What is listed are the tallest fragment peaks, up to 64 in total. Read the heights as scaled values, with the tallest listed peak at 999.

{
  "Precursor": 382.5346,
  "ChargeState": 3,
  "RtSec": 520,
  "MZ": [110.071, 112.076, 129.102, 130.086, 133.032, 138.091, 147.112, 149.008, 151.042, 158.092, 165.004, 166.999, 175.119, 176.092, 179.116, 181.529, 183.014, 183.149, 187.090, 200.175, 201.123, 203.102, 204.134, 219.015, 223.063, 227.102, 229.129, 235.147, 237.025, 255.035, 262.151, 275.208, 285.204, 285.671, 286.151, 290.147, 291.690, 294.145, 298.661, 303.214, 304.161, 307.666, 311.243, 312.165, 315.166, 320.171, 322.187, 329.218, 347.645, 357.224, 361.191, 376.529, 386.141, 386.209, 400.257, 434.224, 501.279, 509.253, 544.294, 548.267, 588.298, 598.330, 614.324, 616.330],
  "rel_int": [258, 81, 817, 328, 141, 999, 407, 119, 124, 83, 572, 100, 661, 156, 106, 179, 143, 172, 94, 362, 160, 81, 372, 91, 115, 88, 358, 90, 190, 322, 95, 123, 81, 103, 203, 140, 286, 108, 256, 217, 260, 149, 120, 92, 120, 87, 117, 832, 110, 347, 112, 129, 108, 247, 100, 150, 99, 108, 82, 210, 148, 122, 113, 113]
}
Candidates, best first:
1. RKSPENTEGK (prob. 90%)
Monoisotopic mass: 1144.5836 Da
Error: -1.5 ppm
Bonds covered: 6 of 9
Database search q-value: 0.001
Protein match: High mobility group nucleosome-binding domain-containing protein 3 (HMGN3, Q15651)
Position in protein: 4-13
Observed mass: 1144.582 Da
Order not shown by the fragments: R1-K2, S3-P4, T7-E8
Fragment matches: 129.10 [y1-H2O], 130.09 [y1-NH3], 147.11 [y1], 204.13 [y2], 235.15 [b4++], 285.20 [b2], 315.17 [y3-H2O], 376.53 [p-H2O+++], 434.22 [y4], 548.27 [y5], 598.33 [b5]

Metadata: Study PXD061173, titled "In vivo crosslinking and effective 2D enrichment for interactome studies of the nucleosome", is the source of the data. The sample originates from Homo sapiens. Proteins were subjected to digestion with trypsin. How were the spectra acquired? On Orbitrap Eclipse, using HCD.